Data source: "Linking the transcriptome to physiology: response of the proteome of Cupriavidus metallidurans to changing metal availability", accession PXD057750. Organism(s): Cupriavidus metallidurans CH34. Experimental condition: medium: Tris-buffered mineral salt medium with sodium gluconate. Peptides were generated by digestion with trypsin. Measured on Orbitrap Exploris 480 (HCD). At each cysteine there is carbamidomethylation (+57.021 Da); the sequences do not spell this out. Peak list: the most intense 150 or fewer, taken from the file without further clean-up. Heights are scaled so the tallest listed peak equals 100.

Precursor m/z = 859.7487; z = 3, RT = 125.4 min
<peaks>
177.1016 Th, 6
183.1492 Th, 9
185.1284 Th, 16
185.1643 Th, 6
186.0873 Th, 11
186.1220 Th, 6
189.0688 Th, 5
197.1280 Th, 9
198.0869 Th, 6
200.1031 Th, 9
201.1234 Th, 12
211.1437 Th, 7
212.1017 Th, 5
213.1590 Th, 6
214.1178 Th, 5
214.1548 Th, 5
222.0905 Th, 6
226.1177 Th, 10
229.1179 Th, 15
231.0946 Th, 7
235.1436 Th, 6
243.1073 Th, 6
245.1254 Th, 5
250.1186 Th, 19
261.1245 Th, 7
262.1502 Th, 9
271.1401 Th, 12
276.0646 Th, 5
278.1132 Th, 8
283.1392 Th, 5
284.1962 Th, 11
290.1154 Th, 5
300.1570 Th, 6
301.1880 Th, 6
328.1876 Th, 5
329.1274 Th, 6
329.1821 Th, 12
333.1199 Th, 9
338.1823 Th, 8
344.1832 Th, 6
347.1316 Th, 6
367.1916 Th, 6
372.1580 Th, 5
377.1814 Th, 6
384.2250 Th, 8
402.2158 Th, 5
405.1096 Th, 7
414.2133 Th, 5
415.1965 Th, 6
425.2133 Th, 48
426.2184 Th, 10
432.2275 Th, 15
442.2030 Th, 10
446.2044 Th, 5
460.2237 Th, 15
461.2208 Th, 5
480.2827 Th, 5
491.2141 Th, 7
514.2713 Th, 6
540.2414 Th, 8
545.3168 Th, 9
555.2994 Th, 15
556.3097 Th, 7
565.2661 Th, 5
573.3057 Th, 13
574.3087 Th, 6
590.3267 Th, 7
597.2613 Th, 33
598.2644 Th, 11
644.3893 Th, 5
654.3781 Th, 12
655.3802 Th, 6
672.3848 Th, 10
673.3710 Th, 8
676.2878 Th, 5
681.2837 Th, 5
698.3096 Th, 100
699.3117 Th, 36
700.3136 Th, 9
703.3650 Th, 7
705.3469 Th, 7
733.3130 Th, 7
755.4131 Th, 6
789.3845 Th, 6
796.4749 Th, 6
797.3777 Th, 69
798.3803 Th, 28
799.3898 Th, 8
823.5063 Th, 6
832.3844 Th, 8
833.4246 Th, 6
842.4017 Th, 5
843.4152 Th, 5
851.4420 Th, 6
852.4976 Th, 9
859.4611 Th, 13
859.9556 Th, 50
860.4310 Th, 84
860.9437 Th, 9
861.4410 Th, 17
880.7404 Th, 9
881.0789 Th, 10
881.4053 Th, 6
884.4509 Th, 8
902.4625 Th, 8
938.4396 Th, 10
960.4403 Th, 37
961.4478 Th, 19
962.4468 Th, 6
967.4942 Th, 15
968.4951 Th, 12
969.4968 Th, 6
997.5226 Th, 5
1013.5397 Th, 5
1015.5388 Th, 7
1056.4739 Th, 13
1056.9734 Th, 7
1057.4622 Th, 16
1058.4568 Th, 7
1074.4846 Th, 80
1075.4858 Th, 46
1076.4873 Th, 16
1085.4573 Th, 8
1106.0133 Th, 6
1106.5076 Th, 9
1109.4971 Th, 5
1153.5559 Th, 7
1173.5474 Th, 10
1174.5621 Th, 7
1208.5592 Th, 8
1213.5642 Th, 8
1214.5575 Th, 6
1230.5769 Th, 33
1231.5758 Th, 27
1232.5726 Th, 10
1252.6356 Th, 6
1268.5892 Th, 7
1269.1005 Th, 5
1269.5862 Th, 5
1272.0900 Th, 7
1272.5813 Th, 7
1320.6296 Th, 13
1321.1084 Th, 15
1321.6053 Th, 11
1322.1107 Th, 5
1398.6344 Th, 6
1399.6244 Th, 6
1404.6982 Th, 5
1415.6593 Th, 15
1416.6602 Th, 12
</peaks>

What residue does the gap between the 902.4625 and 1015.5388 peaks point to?
Between the peaks lies a gap of 113.0763, matching leucine or isoleucine (L/I), for which the residue mass is 113.0841.

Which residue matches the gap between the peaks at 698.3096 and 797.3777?
Gap of 99.0681 observed, consistent with residue mass 99.0684 for valine (V).

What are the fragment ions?
ion	m/z
y6	698.3096
y9	1074.4846
y7	797.3777
y3	425.2133
y9 M+1	1075.4858
y8	960.4403
y6 M+1	699.3117
y5	597.2613
y11	1230.5769
y7 M+1	798.3803
y11 M+1	1231.5758
NY-CO internal	250.1186
y8 M+1	961.4478
y9 M+2	1076.4873
y9-NH3	1057.4622
b6-H2O	555.2994
a5	432.2275
b5	460.2237
y13	1415.6593
b6	573.3057
y9-H2O	1056.4739
GVN internal	271.1401
GTGL internal	329.1821
VT internal	201.1234
y13 M+1	1416.6602
y5 M+1	598.2644
GQ internal	186.0873
GLL internal	284.1962
y3 M+1	426.2184
y11 M+2	1232.5726
y10	1173.5474
y6 M+2	700.3136
M(+15.99)GQ internal	333.1199
y2	262.1502
b9-H2O	884.4509
y4	540.2414
NY internal	278.1132
y7 M+2	799.3898
b9	902.4625
TELM(+15.99) internal	491.2141
y9-NH3 M+1	1058.4568
b10	1015.5388
LM(+15.99) internal	261.1245
LV internal	213.1590
y8 M+2	962.4468
b6 M+1	574.3087
TEL internal	344.1832
y13-NH3	1398.6344
VNY internal	377.1814
b4-H2O	329.1274
b8-H2O	755.4131
GQG internal	243.1073
VN-CO internal	186.1220
LV-CO internal	185.1643
VN internal	214.1178
b3	290.1154
y2-NH3	245.1254
y6-NH3	681.2837
b2	189.0688
LM(+15.99)GQ internal	446.2044

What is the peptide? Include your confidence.
MGTGLLVTELM(+15.99)GQGVNYVTGDYSR
Reliability: 99%

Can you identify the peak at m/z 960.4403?
The ion at m/z 960.4403 is y8, corresponding to the last 8 residues (YVTGDYSR), charge 1+.

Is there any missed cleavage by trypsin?
No site was missed.